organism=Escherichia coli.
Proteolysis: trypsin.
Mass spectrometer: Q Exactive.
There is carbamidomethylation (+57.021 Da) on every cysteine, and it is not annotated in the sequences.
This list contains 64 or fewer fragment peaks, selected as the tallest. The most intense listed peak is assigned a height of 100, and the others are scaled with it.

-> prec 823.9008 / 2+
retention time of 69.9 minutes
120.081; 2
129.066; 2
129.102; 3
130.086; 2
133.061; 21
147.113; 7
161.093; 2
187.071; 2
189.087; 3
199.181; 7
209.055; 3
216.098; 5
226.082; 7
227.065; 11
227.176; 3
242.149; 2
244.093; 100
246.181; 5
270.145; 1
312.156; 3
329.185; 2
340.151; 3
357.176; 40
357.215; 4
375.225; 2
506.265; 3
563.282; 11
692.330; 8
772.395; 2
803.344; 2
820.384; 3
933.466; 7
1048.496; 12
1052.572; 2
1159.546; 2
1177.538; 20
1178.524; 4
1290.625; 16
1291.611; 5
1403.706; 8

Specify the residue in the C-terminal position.
K, that is, lysine.

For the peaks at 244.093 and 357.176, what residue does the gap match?
The peaks are 113.083 apart, matching leucine or isoleucine (L/I) with residue mass 113.084.

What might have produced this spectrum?
#1 DQLLEN[Deamidated]LQEGMEVK (0.99)

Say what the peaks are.
147.113,y1
246.181,y2
375.225,y3
506.265,y4
563.282,y5
692.330,y6
820.384,y7
933.466,y8
1048.496,y9
1177.538,y10
1290.625,y11
1403.706,y12
244.093,b2
357.176,b3
129.102,y1-H2O
130.086,y1-NH3
357.215,y3-H2O
226.082,b2-H2O
227.065,b2-NH3
340.151,b3-NH3
216.098,a2
329.185,a3
187.071,internal EG
199.181,internal LL-CO
227.176,internal LL
242.149,internal QL

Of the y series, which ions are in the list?
y1, y2, y3, y4, y5, y6, y7, y8, y9, y10, y11 and y12.